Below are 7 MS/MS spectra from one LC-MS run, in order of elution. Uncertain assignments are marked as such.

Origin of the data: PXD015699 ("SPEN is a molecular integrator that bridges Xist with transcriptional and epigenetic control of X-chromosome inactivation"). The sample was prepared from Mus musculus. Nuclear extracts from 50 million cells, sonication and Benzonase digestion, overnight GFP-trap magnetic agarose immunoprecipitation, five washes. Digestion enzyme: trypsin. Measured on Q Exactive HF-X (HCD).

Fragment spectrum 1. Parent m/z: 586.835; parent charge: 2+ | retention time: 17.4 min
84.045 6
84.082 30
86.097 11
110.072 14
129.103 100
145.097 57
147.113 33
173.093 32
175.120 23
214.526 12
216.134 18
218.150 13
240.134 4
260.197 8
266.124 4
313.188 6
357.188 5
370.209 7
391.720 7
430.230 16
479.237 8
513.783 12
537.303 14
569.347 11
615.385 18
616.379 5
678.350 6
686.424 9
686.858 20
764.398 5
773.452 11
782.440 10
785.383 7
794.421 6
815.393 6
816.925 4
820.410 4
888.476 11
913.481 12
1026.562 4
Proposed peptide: KRPSVTDEIK (prob. 55%)
Fragment assignments: 147.113 = y1, 260.197 = y2, 888.476 = y8, 913.481 = b8, 1026.562 = b9, 513.783 = b9++, 129.103 = y1-H2O, 84.045 = Imm-E-H2O, 84.082 = Imm-K-NH3, 86.097 = Imm-L/I

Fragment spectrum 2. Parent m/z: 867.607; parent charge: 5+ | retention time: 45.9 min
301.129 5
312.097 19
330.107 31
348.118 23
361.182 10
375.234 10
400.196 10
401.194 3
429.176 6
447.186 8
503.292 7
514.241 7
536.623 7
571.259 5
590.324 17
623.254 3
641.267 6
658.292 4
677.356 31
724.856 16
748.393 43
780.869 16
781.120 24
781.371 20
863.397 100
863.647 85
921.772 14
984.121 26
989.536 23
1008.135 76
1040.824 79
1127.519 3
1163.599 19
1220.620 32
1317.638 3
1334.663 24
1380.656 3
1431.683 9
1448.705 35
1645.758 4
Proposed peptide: no confident match
A peptide near this m/z would explain some peaks: VWNNGSSLQASSQLSR, 2+, precursor 867.43. Ions: 375.234 = y3, 400.196 = b3, 503.292 = y4, 514.241 = b4, 571.259 = b5, 590.324 = y5, 658.292 = b6, 677.356 = y6, 748.393 = y7, 989.536 = y9, 1163.599 = y11, 1220.620 = y12, 1334.663 = y13, 1448.705 = y14

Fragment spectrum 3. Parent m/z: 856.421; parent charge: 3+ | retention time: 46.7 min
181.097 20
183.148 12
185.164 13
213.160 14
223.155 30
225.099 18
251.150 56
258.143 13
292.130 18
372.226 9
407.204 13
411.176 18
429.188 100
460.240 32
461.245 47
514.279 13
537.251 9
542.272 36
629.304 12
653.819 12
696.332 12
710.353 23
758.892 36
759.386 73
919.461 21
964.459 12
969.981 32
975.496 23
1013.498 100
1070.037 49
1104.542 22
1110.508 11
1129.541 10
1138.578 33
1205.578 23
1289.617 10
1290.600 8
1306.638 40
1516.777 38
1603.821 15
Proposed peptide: YQHLSTAYSPITTETQREWQK (prob. 99%)
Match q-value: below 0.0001
Order not shown by the fragments: Y1-Q2, A7-Y8, P10-I11, T15-E18, W19-K21
Fragment assignments: 461.245 = y3, 975.496 = y7, 1104.542 = y8, 1205.578 = y9, 1306.638 = y10, 653.819 = y10++, 1516.777 = y12, 758.892 = y12++, 1603.821 = y13, 919.461 = y15++, 969.981 = y16++, 1013.498 = y17++, 1070.037 = y18++, 1138.578 = y19++, 759.386 = y19+++, 292.130 = b2, 429.188 = b3, 542.272 = b4, 629.304 = b5, 964.459 = b8, 258.143 = y2-NH3, 1289.617 = y10-NH3, 411.176 = b3-H2O, 514.279 = a4, 223.155 = internal HL-CO, 251.150 = internal HL

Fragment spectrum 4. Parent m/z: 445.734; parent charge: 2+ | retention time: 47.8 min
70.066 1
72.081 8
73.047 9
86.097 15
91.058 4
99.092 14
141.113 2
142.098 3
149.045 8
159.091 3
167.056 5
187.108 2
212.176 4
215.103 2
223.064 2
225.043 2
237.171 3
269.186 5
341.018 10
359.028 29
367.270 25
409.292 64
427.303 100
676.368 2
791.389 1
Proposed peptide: no reliable match

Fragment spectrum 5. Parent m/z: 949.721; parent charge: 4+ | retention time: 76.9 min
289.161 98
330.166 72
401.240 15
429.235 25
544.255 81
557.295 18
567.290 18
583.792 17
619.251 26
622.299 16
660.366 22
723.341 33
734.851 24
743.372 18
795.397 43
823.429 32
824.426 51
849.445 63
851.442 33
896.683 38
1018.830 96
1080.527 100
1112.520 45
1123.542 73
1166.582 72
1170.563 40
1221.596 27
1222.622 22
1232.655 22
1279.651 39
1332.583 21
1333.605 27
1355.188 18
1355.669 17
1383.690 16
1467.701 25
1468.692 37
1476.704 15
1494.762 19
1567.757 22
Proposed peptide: TLDVQWVEGLKDAQMRDLLSPPTDNRPGQMDNR (prob. 60%)
Fragment assignments: 289.161 = y2, 544.255 = y9++, 1080.527 = y28+++, 330.166 = b3, 429.235 = b4, 557.295 = b5, 743.372 = b6, 1355.188 = b24++, 824.426 = b7-H2O, 401.240 = a4
Likely co-fragmented peptide: VRTDITYPAGFMDVISIDKTGENFR, 3+, precursor 949.14. Ions: 622.299 = y5, 723.341 = y6, 849.445 = b7, 851.442 = y7, 1166.582 = y10, 1467.701 = b13

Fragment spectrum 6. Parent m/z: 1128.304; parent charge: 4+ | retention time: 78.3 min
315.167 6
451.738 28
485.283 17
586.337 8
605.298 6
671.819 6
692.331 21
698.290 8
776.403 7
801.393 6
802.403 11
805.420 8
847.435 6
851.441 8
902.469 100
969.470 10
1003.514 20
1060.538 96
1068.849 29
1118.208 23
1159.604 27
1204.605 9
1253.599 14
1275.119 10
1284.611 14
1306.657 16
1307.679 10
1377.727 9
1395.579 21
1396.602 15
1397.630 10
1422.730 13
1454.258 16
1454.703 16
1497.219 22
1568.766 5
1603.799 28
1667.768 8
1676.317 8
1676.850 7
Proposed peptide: unassigned

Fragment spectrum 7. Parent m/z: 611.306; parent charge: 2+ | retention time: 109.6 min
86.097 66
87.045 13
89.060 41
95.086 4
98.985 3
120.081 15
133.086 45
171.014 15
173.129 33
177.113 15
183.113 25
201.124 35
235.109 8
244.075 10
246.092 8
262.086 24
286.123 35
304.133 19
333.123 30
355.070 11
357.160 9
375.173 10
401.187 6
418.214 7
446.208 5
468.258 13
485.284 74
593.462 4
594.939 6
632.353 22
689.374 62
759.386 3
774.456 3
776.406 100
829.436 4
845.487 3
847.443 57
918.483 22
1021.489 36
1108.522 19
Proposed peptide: unknown